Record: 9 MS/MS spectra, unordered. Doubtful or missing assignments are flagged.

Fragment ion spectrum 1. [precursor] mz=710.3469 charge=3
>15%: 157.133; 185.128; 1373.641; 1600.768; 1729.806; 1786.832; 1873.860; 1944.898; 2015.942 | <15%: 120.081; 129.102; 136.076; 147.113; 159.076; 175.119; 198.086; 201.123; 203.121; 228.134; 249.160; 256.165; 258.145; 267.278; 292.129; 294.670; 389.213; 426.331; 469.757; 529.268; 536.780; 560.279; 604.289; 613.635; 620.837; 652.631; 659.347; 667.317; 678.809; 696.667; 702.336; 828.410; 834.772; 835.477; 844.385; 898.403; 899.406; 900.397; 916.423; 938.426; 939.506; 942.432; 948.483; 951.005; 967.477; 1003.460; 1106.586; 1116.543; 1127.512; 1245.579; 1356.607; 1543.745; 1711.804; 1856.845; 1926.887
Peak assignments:
147.113,y1 +K
389.213,y3 +NQ
916.423,y7
1003.460,y8 +S
1116.543,y9 +L
1245.579,y10 +E
1373.641,y11 +Q
1543.745,y13 +GL
1600.768,y14 +G
1729.806,y15 +E
1786.832,y16 +G
1873.860,y17 +S
1944.898,y18 +A
2015.942,y19 +A
185.128,b2 +LA
256.165,b3 +A
129.102,y1-H2O
258.145,y2-NH3
899.406,y7-NH3
1356.607,y11-NH3
678.809,y11-NH3++
1711.804,y15-H2O
1856.845,y17-NH3
1926.887,y18-H2O
157.133,a2
159.076,AS internal
201.123,LS internal
228.134,GGL internal
120.081,imm F
First choice: LAASGEGGLQELSGH(+57.02)FENQK, 0.60; alternatively LAASGEGGLQELSGHFE(+57.02)NQK, 0.15; alternatively other, 0.25
Too few site-determining ions to place the modification firmly.

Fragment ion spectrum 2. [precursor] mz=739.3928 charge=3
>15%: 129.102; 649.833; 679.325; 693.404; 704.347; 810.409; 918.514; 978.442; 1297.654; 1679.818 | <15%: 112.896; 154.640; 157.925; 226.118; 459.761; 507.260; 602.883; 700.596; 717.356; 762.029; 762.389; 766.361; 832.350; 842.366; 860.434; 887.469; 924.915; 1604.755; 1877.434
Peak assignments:
693.404,y7
918.514,y9 +PQ
459.761,y9++
1297.654,b12
810.409,b15++ +PQP
226.118,PQ internal
First choice: KRPMLGPSEETAPQPPPAGVR isolated at M+1, 0.60; alternatively other, 0.40

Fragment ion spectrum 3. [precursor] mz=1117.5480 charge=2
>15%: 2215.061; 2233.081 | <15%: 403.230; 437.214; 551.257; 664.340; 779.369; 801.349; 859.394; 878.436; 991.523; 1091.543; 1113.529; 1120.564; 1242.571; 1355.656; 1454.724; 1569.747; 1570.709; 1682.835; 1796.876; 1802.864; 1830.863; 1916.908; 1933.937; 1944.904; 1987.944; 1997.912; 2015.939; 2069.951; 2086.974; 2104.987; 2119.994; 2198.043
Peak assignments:
859.394,b16++
1830.863,b17 +I
664.340,b6-H2O
2069.951,b19-H2O
First choice: LGREEPAM(+15.99)SMDAN(+0.98)GKIIWAK, 0.35; alternatively other, 0.65

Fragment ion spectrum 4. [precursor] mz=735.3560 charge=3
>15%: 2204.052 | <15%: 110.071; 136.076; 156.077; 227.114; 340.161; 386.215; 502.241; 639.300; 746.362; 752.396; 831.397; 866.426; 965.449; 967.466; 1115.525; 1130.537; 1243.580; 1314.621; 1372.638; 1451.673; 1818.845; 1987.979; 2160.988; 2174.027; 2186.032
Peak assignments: nothing assigned
First choice: no peptide assigned

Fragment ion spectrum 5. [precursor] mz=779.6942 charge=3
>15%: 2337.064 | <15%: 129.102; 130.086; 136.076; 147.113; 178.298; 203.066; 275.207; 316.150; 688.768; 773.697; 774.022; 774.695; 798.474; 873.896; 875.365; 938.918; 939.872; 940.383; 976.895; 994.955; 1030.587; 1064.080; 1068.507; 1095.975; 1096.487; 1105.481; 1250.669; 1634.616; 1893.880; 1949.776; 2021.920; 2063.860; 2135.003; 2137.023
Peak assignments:
147.113,y1 +K
275.207,y2 +K
2021.920,y16
2135.003,y17 +L
203.066,b2 +SD
316.150,b3 +L
1634.616,b13
1949.776,b16 +LMA
1095.975,b18++ +LK
129.102,y1-H2O
130.086,y1-NH3
774.022,parent-NH3+++
2337.064,parent
136.076,imm Y
First choice: SDLEMQYETLQEELMALKK with a calcium ion in place of two protons (+37.947 Da); the site is not settled, 0.40; alternatively other, 0.60

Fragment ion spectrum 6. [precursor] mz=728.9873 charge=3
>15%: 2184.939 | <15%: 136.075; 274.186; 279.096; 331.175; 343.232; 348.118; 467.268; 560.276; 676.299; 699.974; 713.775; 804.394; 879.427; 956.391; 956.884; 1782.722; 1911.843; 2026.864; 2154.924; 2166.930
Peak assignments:
274.186,y2 +VR
1911.843,y18
2026.864,y19 +D
676.299,y19+++
699.974,y20+++ +A
1782.722,b18
956.391,b19++ +E
2184.939,parent
136.075,imm Y
First choice: SADESGQALLAAGHYASDEVR and a calcium ion in place of two protons (+37.947 Da), position not fixed by the fragments, 0.30; alternatively other, 0.70

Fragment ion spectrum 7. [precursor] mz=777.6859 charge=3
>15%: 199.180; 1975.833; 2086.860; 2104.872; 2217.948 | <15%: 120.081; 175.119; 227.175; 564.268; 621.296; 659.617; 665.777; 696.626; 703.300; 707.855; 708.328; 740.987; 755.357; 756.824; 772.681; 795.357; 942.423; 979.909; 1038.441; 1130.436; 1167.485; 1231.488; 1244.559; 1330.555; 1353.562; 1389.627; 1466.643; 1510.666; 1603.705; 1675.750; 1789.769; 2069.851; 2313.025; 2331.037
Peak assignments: nothing assigned
First choice: no peptide assigned

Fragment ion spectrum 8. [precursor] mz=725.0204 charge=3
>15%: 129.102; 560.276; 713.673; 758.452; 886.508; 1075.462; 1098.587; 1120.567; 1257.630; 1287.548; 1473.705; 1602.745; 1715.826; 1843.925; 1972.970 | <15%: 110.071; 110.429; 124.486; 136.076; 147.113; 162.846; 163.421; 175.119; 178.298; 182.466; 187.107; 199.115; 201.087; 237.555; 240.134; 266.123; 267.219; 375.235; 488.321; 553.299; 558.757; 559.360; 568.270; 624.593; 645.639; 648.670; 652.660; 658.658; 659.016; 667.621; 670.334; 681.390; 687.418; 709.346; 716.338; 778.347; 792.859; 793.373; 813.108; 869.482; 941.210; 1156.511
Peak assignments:
175.119,y1 +R
375.235,y3 +LS
488.321,y4 +I
559.360,y5 +A
687.418,y6 +Q
758.452,y7 +A
886.508,y8 +Q
1120.567,y10 +PD(+21.98)
1257.630,y11 +H
1473.705,y13 +SE
1602.745,y14 +E
1715.826,y15 +L
1843.925,y16 +K
1972.970,y17 +E
201.087,b2 +EA
1287.548,b11
869.482,y8-NH3
553.299,b5-H2O
110.071,imm H
First choice: EAEKLESEHPDQAQAILSR, carrying a sodium ion in place of a proton (+21.982 Da) at an undetermined site, 0.90

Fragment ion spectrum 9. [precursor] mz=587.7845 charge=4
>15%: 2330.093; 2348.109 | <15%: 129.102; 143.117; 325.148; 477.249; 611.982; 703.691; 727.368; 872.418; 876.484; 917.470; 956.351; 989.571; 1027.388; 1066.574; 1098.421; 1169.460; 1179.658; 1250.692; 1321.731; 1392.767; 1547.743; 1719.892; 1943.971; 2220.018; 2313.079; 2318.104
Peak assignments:
477.249,y8++
1066.574,y9 +I
1179.658,y10 +I
1250.692,y11 +A
1321.731,y12 +A
1392.767,y13 +A
2220.018,y20
956.351,b8
1027.388,b9 +A
1098.421,b10 +A
1169.460,b11 +A
2348.109,parent
First choice: KSESEVEEAAAIIAQRPDNPR + a calcium ion in place of two protons (+37.947 Da) (site open), 0.40; alternatively other, 0.60

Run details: Organism: Homo sapiens. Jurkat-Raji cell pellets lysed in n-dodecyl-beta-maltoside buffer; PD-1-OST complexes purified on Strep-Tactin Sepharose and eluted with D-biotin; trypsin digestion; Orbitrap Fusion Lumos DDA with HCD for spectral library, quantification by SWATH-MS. Digested with trypsin. The instrument in this experiment was Orbitrap Fusion Lumos. Where isotope peaks gave a fragment's charge, it was converted to its singly charged m/z.